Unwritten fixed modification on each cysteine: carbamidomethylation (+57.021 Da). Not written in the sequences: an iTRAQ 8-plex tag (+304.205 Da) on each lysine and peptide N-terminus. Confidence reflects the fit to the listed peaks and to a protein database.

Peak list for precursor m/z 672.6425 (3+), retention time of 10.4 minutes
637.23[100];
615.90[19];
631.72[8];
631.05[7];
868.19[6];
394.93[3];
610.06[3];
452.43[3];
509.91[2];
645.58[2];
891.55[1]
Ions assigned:
* 394.93 = y6^2+
* 452.43 = y7^2+
* 509.91 = y8^2+
Suggested sequence: RCVM[+31.9898]DDDNEVRDR
Reliability: 35%
Neutral mass: 2014.906 Da

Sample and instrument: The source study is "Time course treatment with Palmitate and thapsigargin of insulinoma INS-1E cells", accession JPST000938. Sample species: Rattus rattus. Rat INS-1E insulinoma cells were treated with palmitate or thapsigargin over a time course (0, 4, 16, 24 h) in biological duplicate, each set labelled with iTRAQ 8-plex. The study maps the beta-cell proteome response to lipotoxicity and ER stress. Sample details: material: INS-1E insulinoma cells; strain: INS-1E. Enzyme: trypsin. Instrument: LTQ Orbitrap Velos, CID. Fragments were measured at unit resolution, so match them within 0.5 m/z.